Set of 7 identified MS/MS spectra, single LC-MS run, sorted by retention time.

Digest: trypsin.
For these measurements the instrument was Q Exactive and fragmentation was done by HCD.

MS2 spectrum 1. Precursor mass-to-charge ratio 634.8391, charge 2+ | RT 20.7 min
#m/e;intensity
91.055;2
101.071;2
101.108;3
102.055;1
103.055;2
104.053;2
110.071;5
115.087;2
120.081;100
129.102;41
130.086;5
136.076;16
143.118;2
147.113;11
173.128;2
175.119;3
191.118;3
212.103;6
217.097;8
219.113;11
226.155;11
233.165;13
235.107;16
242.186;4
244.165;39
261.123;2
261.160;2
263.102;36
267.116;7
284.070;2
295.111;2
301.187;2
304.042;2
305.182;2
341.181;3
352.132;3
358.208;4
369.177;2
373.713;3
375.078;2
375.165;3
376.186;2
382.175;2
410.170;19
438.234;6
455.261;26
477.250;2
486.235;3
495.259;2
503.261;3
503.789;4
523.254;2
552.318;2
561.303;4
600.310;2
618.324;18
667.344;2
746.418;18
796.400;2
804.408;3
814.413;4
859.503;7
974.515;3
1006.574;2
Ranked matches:
1) FDFIKYPNPK - 99%
Mass error: +2.8 ppm
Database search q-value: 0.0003
Fragment ions: 101.108 = immonium K; 120.081 = immonium F; 129.102 = y1-H2O; 130.086 = y1-NH3; 136.076 = immonium Y; 147.113 = y1; 212.103 = PN internal; 226.155 = y2-H2O; 233.165 = FI-CO internal; 235.107 = a2; 242.186 = IK internal; 244.165 = y2; 261.123 = YP internal; 261.160 = FI internal; 263.102 = b2; 341.181 = y3-NH3; 358.208 = y3; 373.713 = y6(2+); 375.165 = YPN internal; 376.186 = DFI internal; 382.175 = a3; 410.170 = b3; 438.234 = y4-NH3; 455.261 = y4; 495.259 = a4; 503.261 = KYPN internal; 503.789 = y8(2+); 523.254 = b4; 552.318 = FIKY internal; 561.303 = y9(2+); 618.324 = y5; 746.418 = y6; 796.400 = b6-H2O; 814.413 = b6; 859.503 = y7; 1006.574 = y8

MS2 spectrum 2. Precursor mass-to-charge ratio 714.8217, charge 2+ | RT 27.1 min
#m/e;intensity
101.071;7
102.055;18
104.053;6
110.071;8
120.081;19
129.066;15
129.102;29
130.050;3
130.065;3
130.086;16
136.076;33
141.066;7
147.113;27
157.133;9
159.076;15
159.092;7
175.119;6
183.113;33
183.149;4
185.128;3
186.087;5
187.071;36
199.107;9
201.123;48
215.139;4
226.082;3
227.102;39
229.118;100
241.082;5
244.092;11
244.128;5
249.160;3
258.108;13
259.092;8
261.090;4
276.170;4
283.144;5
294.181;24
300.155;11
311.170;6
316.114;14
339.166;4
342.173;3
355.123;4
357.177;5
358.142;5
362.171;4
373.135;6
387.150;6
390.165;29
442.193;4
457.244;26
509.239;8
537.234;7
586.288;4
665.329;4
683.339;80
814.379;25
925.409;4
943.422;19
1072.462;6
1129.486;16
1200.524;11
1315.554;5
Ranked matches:
1) LDAGEEMPEYFK - 99%
Mass error: +0.7 ppm
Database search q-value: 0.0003
Fragment ions: 101.071 = AG-CO internal; 102.055 = immonium E; 104.053 = immonium M; 120.081 = immonium F; 129.066 = AG internal; 129.102 = y1-H2O; 130.086 = y1-NH3; 136.076 = immonium Y; 147.113 = y1; 159.076 = DA-CO internal; 187.071 = DA internal; 199.107 = PE-CO internal; 201.123 = a2; 227.102 = PE internal; 229.118 = b2; 241.082 = EE-H2O internal; 244.092 = DAG internal; 258.108 = AGE internal; 259.092 = EE internal; 261.090 = EM internal; 276.170 = y2-H2O; 294.181 = y2; 300.155 = b3; 316.114 = GEE internal; 339.166 = b4-H2O; 357.177 = b4; 358.142 = EMP internal; 373.135 = DAGE internal; 387.150 = AGEE internal; 390.165 = PEY internal; 457.244 = y3; 537.234 = PEYF internal; 586.288 = y4; 665.329 = y5-H2O; 683.339 = y5; 814.379 = y6; 925.409 = y7-H2O; 943.422 = y7; 1072.462 = y8; 1129.486 = y9; 1200.524 = y10; 1315.554 = y11

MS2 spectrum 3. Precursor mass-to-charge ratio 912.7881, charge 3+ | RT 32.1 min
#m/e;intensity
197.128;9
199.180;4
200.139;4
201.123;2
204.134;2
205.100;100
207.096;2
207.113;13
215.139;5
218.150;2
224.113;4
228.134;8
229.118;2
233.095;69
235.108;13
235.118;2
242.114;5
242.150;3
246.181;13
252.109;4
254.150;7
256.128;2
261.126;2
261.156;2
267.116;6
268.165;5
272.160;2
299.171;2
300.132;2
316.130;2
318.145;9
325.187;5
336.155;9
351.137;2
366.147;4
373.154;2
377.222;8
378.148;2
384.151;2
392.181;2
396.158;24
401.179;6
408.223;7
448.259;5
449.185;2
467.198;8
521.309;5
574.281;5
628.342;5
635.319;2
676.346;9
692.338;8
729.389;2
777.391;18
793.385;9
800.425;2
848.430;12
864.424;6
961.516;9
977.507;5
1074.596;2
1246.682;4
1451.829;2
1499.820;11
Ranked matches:
1) TMYATSALM(ox)NHPGVATILATGGNAMVK - 99%
Mass error: -0.7 ppm
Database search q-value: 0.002
Fragment ions: 197.128 = TI-H2O internal; 205.100 = a2; 207.113 = YA-CO internal; 215.139 = TI internal; 224.113 = NH-CO internal; 228.134 = GVA internal; 233.095 = b2; 235.108 = YA internal; 235.118 = HP internal; 246.181 = y2; 252.109 = NH internal; 254.150 = PGV internal; 261.126 = LM(ox) internal; 272.160 = SAL internal; 300.132 = GGNA internal; 318.145 = YAT-H2O internal; 325.187 = PGVA internal; 336.155 = YAT internal; 366.147 = MYA internal; 377.222 = y3; 378.148 = b3-H2O; 396.158 = b3; 448.259 = y4; 449.185 = b4-H2O; 467.198 = b4; 676.346 = y7; 777.391 = y8; 848.430 = y9; 961.516 = y10; 1074.596 = y11; 1246.682 = y13; 1499.820 = y16

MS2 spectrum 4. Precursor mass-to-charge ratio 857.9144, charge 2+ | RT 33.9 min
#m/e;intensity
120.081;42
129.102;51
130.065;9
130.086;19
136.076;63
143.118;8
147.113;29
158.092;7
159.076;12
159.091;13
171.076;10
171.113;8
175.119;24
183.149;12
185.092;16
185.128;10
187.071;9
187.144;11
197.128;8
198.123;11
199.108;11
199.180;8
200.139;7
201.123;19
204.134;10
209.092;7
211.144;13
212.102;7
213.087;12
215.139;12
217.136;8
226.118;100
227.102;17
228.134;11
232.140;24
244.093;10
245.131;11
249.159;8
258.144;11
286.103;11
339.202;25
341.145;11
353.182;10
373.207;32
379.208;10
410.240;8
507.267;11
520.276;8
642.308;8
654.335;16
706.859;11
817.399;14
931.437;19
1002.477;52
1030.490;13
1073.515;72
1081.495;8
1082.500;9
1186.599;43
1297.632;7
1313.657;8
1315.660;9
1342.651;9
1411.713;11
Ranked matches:
1) TSDPQLAANYFQFGR - 99%
Mass error: +1.8 ppm
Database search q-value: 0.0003
Fragment ions: 120.081 = immonium F; 136.076 = immonium Y; 158.092 = y1-NH3; 171.076 = b2-H2O; 175.119 = y1; 232.140 = y2; 286.103 = b3-H2O; 339.202 = PQL internal; 341.145 = DPQ internal; 379.208 = y3; 410.240 = PQLA internal; 507.267 = y4; 642.308 = b6; 654.335 = y5; 817.399 = y6; 931.437 = y7; 1002.477 = y8; 1073.515 = y9; 1186.599 = y10; 1297.632 = y11-NH3; 1411.713 = y12

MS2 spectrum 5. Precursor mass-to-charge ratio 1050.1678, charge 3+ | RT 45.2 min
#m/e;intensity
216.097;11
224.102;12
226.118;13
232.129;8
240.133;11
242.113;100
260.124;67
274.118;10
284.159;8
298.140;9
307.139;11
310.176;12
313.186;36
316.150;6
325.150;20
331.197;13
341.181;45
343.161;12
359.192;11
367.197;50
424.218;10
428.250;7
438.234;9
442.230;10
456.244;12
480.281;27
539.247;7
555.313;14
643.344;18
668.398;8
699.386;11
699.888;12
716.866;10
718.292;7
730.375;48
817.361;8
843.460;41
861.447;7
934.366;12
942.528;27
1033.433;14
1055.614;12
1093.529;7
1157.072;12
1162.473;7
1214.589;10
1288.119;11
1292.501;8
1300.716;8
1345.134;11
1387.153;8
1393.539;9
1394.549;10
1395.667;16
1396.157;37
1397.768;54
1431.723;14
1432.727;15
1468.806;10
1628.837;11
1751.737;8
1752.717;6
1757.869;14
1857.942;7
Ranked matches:
1) TGTVTDFDGNFHVEC(cam)APGSTLVISYIGYK - 99%
Mass error: -1.4 ppm
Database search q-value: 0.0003
Fragment ions: 226.118 = APG internal; 232.129 = a3; 242.113 = b3-H2O; 260.124 = b3; 298.140 = VTD-H2O internal; 310.176 = y2; 316.150 = VTD internal; 331.197 = a4; 341.181 = b4-H2O; 343.161 = PGST internal; 359.192 = b4; 367.197 = y3; 442.230 = b5-H2O; 456.244 = PGSTL internal; 480.281 = y4; 555.313 = PGSTLV internal; 643.344 = y5; 699.386 = y13(2+); 699.888 = y13(2+) iso1; 730.375 = y6; 843.460 = y7; 942.528 = y8; 1055.614 = y9; 1300.716 = y12; 1345.134 = y24(2+); 1387.153 = y25-NH3(2+); 1395.667 = y25(2+); 1396.157 = y25(2+) iso1; 1397.768 = y13; 1468.806 = y14; 1628.837 = y15; 1751.737 = b16; 1757.869 = y16

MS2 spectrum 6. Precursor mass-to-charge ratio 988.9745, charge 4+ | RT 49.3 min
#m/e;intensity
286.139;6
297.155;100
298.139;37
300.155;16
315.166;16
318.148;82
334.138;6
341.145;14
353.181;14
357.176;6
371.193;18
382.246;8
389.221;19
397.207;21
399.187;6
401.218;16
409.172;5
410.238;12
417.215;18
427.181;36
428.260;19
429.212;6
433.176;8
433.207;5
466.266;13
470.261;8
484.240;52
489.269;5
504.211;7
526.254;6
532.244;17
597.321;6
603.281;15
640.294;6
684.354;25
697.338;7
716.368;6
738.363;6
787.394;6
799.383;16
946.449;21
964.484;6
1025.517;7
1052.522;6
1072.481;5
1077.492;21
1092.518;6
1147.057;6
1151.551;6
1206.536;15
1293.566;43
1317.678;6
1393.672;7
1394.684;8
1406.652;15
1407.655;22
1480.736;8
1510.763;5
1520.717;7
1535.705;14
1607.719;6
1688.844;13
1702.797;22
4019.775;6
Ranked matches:
1) VM(ox)AVDALASSHPLTTPAEEVNTPAQISEMFDSISYSK - 99%
Mass error: -1.7 ppm
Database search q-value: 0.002
Fragment ions: 286.139 = AVD internal; 297.155 = PAQ internal; 298.139 = PAE internal; 300.155 = DAL internal; 315.166 = VNT internal; 318.148 = b3; 357.176 = AVDA internal; 371.193 = DALA internal; 389.221 = a4; 397.207 = y3; 399.187 = TPAE internal; 410.238 = PAQI internal; 417.215 = b4; 427.181 = PAEE internal; 433.176 = M(ox)AVD internal; 484.240 = y4; 526.254 = PAEEV internal; 532.244 = b5; 597.321 = y5; 603.281 = b6; 640.294 = PAEEVN internal; 684.354 = y6; 716.368 = b7; 787.394 = b8; 799.383 = y7; 946.449 = y8; 1077.492 = y9; 1206.536 = y10; 1293.566 = y11; 1406.652 = y12; 1407.655 = y12 iso1; 1510.763 = b15; 1702.797 = y15

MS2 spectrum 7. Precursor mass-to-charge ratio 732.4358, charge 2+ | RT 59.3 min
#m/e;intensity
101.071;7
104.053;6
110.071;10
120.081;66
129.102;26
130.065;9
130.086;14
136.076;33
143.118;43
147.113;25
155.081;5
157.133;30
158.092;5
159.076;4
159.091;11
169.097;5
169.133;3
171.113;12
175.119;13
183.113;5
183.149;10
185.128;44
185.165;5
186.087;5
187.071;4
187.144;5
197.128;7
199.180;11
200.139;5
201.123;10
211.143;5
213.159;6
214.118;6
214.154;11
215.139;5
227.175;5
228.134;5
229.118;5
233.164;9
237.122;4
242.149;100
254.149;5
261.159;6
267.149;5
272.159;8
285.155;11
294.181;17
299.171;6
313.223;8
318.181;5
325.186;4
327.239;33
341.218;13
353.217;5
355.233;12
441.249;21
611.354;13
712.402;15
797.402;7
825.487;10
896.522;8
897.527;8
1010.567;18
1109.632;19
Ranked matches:
1) IAGIVNALTGIFFK - 99%
Mass error: +1.5 ppm
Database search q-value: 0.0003
Fragment ions: 120.081 = immonium F; 129.102 = y1-H2O; 130.086 = y1-NH3; 143.118 = GI-CO internal; 147.113 = y1; 157.133 = a2; 158.092 = NA-CO internal; 159.076 = TG internal; 171.113 = GI internal; 185.128 = b2; 185.165 = IV-CO internal; 186.087 = NA internal; 187.144 = LT-CO internal; 197.128 = LT-H2O internal; 213.159 = IV internal; 214.118 = VN internal; 214.154 = a3; 215.139 = LT internal; 233.164 = IF-CO internal; 242.149 = b3; 254.149 = LTG-H2O internal; 261.159 = IF internal; 272.159 = LTG internal; 285.155 = VNA internal; 294.181 = y2; 299.171 = NAL internal; 318.181 = GIF internal; 327.239 = a4; 341.218 = AGIV internal; 355.233 = b4; 441.249 = y3; 611.354 = y5; 712.402 = y6; 825.487 = y7; 896.522 = y8; 897.527 = y8 iso1; 1010.567 = y9; 1109.632 = y10